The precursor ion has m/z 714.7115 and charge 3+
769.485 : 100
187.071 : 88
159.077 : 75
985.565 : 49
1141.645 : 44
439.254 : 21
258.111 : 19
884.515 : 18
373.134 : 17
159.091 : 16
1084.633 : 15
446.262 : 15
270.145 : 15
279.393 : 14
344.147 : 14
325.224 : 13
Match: DAADEVLSSLGVTDPLLDLAK
Conf.: high, 90%
PTMs: none; Chemical formula: C93H156N22O35; Theoretical neutral mass: 2141.1103 Da; Mass error: +1.1 ppm; Bonds covered: 9 of 20; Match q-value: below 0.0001; Protein match: Citrate synthase (PWF71_11025, A0AAJ5V9N1); Location: 325-345; Neutral mass: 2141.113 Da; Order not fixed by the main ion series: D1-A2, E5-L10, P15-L17, D18-K21
Marked peaks: y7+ 769.485, b2+ 187.071, a2+ 159.077, y9+ 985.565, y11+ 1141.645, internal DPLL 439.254, b3+ 258.111, y8+ 884.515, b4+ 373.134, y10+ 1084.633, y4+ 446.262, internal DEV 344.147

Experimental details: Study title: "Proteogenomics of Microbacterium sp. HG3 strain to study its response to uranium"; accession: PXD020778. The sample was obtained from Microbacterium sp. Conditions of this sample: strain: HG3. Enzyme used for proteolysis: trypsin. Acquisition was done on Q Exactive HF.